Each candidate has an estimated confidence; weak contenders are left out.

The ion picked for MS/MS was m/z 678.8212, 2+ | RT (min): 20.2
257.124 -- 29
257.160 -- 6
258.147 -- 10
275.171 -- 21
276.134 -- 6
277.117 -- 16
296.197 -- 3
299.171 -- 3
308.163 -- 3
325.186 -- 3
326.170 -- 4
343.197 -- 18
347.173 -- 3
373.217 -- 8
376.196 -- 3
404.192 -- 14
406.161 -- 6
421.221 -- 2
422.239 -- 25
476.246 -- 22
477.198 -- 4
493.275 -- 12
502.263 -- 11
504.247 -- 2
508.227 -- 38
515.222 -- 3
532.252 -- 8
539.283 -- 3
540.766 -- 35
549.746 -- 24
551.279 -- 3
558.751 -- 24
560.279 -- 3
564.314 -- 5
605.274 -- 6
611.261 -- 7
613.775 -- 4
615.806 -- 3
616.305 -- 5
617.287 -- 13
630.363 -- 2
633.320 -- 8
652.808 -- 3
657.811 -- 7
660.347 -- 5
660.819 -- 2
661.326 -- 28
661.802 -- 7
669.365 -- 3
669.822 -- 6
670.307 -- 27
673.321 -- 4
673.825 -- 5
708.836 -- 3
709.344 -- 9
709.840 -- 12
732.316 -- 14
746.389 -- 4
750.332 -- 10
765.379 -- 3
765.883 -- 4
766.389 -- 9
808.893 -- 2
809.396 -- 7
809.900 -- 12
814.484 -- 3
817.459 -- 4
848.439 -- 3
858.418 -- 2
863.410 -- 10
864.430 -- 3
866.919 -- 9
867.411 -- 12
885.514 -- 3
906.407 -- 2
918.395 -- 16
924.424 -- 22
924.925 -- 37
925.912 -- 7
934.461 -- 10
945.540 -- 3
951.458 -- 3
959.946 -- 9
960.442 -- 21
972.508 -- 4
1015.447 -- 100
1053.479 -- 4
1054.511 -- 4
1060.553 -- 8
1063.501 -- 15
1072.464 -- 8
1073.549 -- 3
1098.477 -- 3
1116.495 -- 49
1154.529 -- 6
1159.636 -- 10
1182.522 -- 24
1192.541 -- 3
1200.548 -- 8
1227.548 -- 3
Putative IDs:
* FEEALRC[+57.0215]FER: 0.99
Modifications: carbamidomethylation on C7 | Molecular formula: C59H89N17O18S | Intensity explained: 21% | Measured neutral mass: 1355.628 Da | Stretches of unproven order: F1-E2, L5-R6
Ion assignments:
540.766  y8^2
670.307  prec-17^2
1182.522  b9
476.246  y7^2
277.117  b2
1063.501  y8-17
863.410  y6-17
934.461  y7-17
750.332  y5-17
532.252  y8-17^2
611.261  y4
406.161  b3
669.822  prec-18^2
1154.529  a9
746.389  b6
477.198  b4
1053.479  b8
1192.541  y9-17
906.407  b7

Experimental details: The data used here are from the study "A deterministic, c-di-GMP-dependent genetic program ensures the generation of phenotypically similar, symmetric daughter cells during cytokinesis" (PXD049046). Material from Myxococcus xanthus was analysed. Sample details: material: cells; treatment: biotin 100 µM and cephalexin 35 µg/ml; time: 4 h; medium: 1% CTT liquid medium; extract: streptavidin enrichment of biotinylated proteins, on-bead tryptic digest. Proteins were subjected to digestion with trypsin. How were the spectra acquired? On Orbitrap Exploris 480, using HCD.